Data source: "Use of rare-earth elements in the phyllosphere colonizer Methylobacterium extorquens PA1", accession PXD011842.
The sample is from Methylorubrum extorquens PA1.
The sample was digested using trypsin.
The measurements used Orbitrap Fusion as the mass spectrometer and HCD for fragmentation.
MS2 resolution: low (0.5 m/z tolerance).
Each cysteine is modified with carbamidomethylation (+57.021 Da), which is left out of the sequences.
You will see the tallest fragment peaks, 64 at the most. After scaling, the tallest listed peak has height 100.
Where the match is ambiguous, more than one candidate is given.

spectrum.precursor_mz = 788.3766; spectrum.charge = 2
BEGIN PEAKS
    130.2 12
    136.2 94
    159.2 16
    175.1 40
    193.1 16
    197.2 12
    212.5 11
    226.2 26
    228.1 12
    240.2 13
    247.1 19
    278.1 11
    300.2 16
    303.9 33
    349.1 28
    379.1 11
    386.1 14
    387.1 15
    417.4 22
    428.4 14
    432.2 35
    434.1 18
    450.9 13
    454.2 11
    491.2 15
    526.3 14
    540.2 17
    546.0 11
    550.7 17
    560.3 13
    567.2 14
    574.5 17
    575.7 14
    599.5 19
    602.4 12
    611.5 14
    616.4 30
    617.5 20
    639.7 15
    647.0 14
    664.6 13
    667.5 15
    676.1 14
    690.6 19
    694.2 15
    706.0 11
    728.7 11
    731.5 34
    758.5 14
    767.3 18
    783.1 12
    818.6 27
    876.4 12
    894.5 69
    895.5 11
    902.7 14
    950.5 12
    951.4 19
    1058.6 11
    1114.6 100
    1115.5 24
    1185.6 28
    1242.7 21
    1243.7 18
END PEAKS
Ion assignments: imm. Y = 136.2; y1+ = 175.1; y3+ = 417.4; a6+ = 491.2; y5+ = 616.4; y6+ = 731.5; y7+ = 894.5; y7+ isotope = 895.5; y9+ = 1114.6; y9+ isotope = 1115.5; y10+ = 1185.6; y11+ = 1242.7; y11+ isotope = 1243.7
Likeliest peptide: IGYGAGYYDQAIER (0.99)
Formula: C71H102N18O23
Monoisotopic mass: 1574.7365 Da
Error: +1.3 ppm
Intensity explained: 39%
Bonds covered: 8 of 13
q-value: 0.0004
Order not fixed by the main ion series: I1-Y3, G6-Y7, Q10-A11, I12-E13